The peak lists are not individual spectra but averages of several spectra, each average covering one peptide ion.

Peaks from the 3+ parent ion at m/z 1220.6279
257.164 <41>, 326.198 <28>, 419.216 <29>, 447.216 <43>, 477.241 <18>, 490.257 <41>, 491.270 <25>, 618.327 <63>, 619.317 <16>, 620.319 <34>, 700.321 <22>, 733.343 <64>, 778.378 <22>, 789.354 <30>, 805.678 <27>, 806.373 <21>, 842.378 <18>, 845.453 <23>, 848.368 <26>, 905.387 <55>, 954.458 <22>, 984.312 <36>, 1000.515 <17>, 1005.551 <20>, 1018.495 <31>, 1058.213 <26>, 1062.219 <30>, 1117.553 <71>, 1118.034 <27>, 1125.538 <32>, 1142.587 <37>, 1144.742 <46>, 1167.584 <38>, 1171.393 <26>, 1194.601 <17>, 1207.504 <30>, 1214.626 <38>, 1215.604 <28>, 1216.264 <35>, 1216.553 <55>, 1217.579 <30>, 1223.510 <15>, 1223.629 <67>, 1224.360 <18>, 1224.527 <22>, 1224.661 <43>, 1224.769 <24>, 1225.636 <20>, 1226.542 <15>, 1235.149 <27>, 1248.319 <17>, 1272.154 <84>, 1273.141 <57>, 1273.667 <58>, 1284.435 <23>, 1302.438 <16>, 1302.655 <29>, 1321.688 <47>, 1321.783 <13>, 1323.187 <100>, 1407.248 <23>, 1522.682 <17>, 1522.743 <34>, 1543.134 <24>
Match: YAAIAQDN[+0.9840]GLVPIVEPEILLDGDHGIEGALEVAEK (0.85); something unlisted (0.15)
Elemental formula: C163H259N39O56
Intensity explained: 34%
Order not fixed by the main ion series: Y1-A2, A3-I4, I13-H24, G25-K35
Peak assignments: 419.22 = b4, 490.26 = b5, 618.33 = b6, 733.34 = b7, 848.37 = b8, 905.39 = b9, 1018.50 = b10, 1117.55 = b11, 1142.59 = y33^3, 1214.63 = b12, 1223.63 = y23^2, 1272.15 = y24^2, 1273.14 = b24^2, 1321.69 = y25^2, 1522.68 = y15-NH3

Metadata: The sample analysed here came from Zea mays. The technique used to fragment the peptides was CID.